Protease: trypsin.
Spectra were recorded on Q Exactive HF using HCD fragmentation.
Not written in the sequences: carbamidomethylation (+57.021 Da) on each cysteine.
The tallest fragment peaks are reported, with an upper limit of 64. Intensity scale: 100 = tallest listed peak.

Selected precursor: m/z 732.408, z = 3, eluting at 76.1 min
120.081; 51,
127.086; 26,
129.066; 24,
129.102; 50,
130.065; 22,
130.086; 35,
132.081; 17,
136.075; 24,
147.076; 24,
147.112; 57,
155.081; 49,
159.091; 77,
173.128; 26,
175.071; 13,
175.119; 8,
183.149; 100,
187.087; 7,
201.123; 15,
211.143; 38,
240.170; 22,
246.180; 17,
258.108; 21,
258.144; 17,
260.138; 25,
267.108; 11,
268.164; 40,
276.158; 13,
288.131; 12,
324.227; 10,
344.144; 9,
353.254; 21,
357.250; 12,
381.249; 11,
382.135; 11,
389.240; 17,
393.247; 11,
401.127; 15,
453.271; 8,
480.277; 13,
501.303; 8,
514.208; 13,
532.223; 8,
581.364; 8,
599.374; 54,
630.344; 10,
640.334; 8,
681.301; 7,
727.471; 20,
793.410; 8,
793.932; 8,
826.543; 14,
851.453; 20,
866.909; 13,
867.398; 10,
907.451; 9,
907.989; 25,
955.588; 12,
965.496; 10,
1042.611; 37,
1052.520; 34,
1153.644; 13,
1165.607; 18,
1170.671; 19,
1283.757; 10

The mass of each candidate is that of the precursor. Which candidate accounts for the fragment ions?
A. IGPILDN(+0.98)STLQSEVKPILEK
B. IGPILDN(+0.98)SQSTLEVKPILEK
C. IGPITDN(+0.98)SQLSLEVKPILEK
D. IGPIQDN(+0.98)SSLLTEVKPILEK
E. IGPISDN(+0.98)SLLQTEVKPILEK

Answer A: IGPILDN(+0.98)STLQSEVKPILEK. The number of matched b and y ions is 15 for A, 12 for B, 10 for C, 10 for D and 10 for E.

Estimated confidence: fairly high, 95%
What each peak is: 129.102 y1-H2O, 130.086 y1-NH3, 147.112 y1, 240.170 a3, 258.144 y2-H2O, 268.164 b3, 276.158 y2, 324.227 internal PIL, 344.144 internal LDN(+0.98), 353.254 a4, 381.249 b4, 389.240 y3, 453.271 internal PILE, 581.364 y5-H2O, 599.374 y5, 727.471 y6, 793.410 b8-H2O, 793.932 y14++, 826.543 y7, 851.453 y15++, 907.989 y16++, 955.588 y8, 1042.611 y9, 1153.644 y10-NH3, 1170.671 y10, 1283.757 y11